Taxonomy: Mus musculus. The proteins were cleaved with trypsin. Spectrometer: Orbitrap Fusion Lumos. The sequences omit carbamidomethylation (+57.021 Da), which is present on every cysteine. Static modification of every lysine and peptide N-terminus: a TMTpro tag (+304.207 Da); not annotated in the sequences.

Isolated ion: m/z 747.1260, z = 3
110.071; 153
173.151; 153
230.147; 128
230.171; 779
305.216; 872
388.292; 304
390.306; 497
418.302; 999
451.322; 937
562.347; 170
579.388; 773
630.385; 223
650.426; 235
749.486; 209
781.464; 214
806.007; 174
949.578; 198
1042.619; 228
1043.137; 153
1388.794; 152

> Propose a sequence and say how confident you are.
LPDLKDAEAVQK (99%)

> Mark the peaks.
ion	m/z
y(1)	451.32
y(2)	579.39
y(4)	749.49
y(6)	949.58
b(1)	418.30
b(3)	630.39
b(9)^2	781.46
y(2)-NH3	562.35
a(1)	390.31
whole tag	305.22

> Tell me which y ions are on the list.
y1, y2, y4 and y6.